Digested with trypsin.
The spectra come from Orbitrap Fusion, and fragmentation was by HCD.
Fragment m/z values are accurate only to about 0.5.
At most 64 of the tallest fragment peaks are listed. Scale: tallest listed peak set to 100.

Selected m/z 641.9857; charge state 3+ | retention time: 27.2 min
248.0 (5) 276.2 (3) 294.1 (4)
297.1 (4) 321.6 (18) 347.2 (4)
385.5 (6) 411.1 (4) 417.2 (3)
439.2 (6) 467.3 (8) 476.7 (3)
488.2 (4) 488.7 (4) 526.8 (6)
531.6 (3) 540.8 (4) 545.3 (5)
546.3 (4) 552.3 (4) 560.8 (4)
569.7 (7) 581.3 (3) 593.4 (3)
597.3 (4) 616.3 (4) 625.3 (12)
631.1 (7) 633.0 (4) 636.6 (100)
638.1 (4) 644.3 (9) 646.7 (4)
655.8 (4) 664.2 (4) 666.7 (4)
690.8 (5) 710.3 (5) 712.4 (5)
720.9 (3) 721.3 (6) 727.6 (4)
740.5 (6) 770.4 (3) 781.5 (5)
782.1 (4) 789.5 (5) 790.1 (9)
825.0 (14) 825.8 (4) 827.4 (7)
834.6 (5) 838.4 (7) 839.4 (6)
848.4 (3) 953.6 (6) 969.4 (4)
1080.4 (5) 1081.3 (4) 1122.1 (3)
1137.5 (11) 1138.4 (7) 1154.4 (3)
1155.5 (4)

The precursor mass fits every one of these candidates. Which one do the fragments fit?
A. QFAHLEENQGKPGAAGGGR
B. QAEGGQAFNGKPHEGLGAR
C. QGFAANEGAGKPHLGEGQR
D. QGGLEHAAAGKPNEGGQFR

A
The matched b and y ions number 18 for A, 3 for B, 2 for C and 4 for D.

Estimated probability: 0.99
Assignments: 417.2 [y5], 488.2 [y6], 545.3 [y7], 321.6 [y8++], 770.4 [y9], 720.9 [y15++], 789.5 [y16++], 825.0 [y17++], 276.2 [b2], 347.2 [b3], 597.3 [b5], 969.4 [b8], 1154.4 [b10], 790.1 [b15++], 625.3 [y8-NH3], 467.3 [b4-NH3], 1137.5 [b10-NH3], 1138.4 [b10-NH3 isotope]